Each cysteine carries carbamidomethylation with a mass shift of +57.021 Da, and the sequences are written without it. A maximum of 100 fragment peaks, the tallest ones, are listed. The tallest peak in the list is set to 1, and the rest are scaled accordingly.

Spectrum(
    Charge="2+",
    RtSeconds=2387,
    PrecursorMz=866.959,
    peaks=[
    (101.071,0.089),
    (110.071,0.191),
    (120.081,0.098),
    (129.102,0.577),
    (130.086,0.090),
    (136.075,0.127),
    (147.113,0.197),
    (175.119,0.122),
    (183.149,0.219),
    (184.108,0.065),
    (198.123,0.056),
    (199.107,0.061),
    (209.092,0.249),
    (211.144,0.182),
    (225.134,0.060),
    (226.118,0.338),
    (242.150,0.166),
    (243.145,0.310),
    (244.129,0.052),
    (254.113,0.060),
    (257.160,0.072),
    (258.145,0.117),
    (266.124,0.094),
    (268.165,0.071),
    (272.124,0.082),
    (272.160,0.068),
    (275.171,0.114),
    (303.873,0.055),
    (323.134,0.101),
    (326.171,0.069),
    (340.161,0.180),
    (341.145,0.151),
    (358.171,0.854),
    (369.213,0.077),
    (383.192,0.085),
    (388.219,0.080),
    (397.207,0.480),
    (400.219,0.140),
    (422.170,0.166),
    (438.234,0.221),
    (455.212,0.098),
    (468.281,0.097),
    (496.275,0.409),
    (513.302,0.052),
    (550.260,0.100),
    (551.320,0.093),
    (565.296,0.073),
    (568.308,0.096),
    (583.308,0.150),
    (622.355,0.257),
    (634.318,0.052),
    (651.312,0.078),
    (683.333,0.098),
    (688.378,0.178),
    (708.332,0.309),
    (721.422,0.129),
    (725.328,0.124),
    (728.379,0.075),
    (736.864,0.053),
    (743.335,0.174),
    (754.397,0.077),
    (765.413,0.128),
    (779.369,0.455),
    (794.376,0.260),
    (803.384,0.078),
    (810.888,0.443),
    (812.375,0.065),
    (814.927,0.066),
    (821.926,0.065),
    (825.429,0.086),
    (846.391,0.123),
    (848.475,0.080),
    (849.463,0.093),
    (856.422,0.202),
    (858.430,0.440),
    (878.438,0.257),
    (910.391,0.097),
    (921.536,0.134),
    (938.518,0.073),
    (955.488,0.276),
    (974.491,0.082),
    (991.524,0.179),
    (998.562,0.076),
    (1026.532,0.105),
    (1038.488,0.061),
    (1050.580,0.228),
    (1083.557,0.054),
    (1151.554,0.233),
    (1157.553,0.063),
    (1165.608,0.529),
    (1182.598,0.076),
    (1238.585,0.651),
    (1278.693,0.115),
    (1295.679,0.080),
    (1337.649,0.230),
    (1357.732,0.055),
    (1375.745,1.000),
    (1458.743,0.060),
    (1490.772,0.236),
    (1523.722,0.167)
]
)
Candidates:
* NKDPLN[+0.9840]ETVVALYQK 99%
PTMs: deamidation on N6
Theoretical neutral mass: 1731.9043 Da
Intensity explained: 45%
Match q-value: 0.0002
Protein's organism: Homo sapiens
Residues whose order the peaks leave open: N1-K2, T8-V9
Marked peaks: 147.113 = y1, 275.171 = y2, 438.234 = y3, 551.320 = y4, 622.355 = y5, 721.422 = y6, 921.536 = y8, 1050.580 = y9, 1165.608 = y10, 583.308 = y10^2, 1278.693 = y11, 1375.745 = y12, 688.378 = y12^2, 1490.772 = y13, 243.145 = b2, 358.171 = b3, 568.308 = b5, 683.333 = b6, 812.375 = b7, 1182.598 = b11, 1295.679 = b12, 1458.743 = b13, 129.102 = y1-H2O, 130.086 = y1-NH3, 257.160 = y2-H2O, 258.145 = y2-NH3, 1357.732 = y12-H2O, 225.134 = b2-H2O, 226.118 = b2-NH3, 340.161 = b3-H2O, 341.145 = b3-NH3, 183.149 = internal PL-CO, 211.144 = internal PL, 244.129 = internal KD, 326.171 = internal DPL, 455.212 = internal PLN[+0.9840]E, 101.071 = Imm-Q, 136.075 = Imm-Y

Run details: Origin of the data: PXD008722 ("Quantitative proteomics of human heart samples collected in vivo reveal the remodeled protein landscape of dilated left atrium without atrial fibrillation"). The sample comes from Homo sapiens. Experimental condition: material: right atrium biopsy; clinical group: mitral valve regurgitation; fraction: 8. Protein cleavage by trypsin. MS/MS on Q Exactive, fragmentation by HCD.